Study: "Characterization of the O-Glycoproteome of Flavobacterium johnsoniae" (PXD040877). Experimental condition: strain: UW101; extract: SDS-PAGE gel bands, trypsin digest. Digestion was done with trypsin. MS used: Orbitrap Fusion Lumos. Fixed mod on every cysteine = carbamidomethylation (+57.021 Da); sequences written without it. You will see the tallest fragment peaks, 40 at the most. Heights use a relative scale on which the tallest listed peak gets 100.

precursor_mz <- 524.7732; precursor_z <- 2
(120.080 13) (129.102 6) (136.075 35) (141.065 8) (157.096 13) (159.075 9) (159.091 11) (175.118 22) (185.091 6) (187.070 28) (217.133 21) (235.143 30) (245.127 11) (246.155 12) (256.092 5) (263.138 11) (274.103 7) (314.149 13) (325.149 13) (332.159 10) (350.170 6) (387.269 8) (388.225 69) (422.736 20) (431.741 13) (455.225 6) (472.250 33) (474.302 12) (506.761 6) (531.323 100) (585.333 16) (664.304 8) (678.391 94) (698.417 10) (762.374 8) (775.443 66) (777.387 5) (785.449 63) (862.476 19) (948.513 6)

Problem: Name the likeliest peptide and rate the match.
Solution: ADSPFGSVIR (very strong)

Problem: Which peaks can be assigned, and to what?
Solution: [(175.118, "y1"), (387.269, "y3"), (474.302, "y4"), (531.323, "y5"), (678.391, "y6"), (775.443, "y7"), (388.225, "y7++"), (862.476, "y8"), (431.741, "y8++"), (187.070, "b2"), (274.103, "b3"), (422.736, "y8-H2O++"), (256.092, "b3-H2O"), (159.075, "a2"), (157.096, "SP-CO internal"), (185.091, "SP internal"), (217.133, "PF-CO internal"), (245.127, "PF internal"), (314.149, "SPF-H2O internal"), (332.159, "SPF internal"), (120.080, "immonium F")]
Likely co-fragmented peptide: VYSLLPEAR, 2+, precursor 524.29. Ions: y2 246.155, b2 263.138, b3 350.170, y4 472.250, y5 585.333, y6 698.417, y7 785.449, y8 948.513